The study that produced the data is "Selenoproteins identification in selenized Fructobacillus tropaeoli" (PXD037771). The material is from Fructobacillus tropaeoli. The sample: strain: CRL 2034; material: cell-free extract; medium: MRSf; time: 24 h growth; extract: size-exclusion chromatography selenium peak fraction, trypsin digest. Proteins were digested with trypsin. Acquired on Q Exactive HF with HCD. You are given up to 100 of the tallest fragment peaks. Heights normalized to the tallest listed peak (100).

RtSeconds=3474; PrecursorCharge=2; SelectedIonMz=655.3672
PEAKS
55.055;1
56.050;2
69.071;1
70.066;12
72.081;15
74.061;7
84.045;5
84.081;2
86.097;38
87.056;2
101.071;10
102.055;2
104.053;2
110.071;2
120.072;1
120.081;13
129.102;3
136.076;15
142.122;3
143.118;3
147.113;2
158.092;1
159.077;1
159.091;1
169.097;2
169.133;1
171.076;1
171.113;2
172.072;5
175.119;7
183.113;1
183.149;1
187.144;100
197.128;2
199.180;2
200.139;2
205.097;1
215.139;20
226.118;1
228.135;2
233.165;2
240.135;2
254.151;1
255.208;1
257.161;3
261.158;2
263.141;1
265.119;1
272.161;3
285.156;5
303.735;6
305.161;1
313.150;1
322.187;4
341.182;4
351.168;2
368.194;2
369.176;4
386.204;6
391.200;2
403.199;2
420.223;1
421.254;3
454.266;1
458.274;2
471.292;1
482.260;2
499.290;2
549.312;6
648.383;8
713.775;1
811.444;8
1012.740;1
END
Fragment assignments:
175.119: y1+ +R
322.187: y2+ +F
421.254: y3+ +V
549.312: y4+ +Q
648.383: y5+ +V
811.444: y6+ +Y
215.139: b2+ +TI
272.161: b3+ +G
386.204: b4+ +N
499.290: b5+ +I
158.092: y1-NH3+
305.161: y2-NH3+
197.128: b2-H2O+
254.151: b3-H2O+
368.194: b4-H2O+
369.176: b4-NH3+
482.260: b5-NH3+
74.061: a1+
187.144: a2+
471.292: a5+
143.118: int. IG-CO
171.113: int. IG
172.072: int. GN
200.139: int. NI-CO
228.135: int. NI
263.141: int. YV
285.156: int. IGN
391.200: int. NIY
72.081: imm V
84.045: imm Q-NH3
86.097: imm L/I
87.056: imm N
101.071: imm Q
120.081: imm F
136.076: imm Y
Sequence: TIGNIYVQVFR (confidence 99%)
PTMs: none
Chemical formula: C61H96N16O16
Calculated monoisotopic mass: 1308.7190 Da
Precursor mass error: +0.6 ppm
Backbone bonds with an ion: 9 of 10
Stretches of unproven order: T1-I2